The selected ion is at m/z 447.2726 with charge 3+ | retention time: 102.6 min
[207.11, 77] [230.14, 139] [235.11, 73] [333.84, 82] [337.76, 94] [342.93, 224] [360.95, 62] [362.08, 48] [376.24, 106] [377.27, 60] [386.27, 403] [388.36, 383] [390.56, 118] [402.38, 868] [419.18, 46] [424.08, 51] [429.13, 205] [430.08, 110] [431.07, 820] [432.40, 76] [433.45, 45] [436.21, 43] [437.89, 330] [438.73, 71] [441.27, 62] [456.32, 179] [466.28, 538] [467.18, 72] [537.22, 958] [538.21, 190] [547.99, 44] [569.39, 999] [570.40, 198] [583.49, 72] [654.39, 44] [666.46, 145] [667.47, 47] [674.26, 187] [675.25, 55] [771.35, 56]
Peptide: (+229.16)-LLLPHAGYAR (very strong, 99%)
Modified residues: a TMT 6/10/11-plex tag on the N-terminus
Elemental formula: C60[13C]4H103N16[15N]O14
Theoretical neutral mass: 1338.7975 Da
Share of listed intensity explained: 64%
Cleavages seen: 7 of 9
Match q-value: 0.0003
Protein match: ADAMTS-like 5 (Adamtsl5, D3Z689)
Location: 457-466
Organism: Mus musculus
Measured neutral mass: 1338.796 Da
Annotation: {"y6++": 337.76, "y7++": 386.27, "b5++": 402.38, "b6++": 437.89, "b2": 456.32, "y4 or b7++": 466.28, "y5": 537.22, "y5 isotope": 538.21, "b8++": 547.99, "b3": 569.39, "b3 isotope": 570.40, "b9++": 583.49, "b4": 666.46, "b4 isotope": 667.47, "y6": 674.26, "y6 isotope": 675.25, "y7": 771.35}

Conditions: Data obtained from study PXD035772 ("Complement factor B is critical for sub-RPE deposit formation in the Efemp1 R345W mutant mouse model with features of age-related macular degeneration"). The origin of the sample is Mus musculus. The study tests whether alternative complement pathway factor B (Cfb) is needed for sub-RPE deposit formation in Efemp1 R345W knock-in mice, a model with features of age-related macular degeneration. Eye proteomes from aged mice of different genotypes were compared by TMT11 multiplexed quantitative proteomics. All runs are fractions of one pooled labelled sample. Enzyme used for proteolysis: trypsin. Instrument: Orbitrap Fusion Lumos, CID. Fragments were measured at unit resolution, so match them within 0.5 m/z.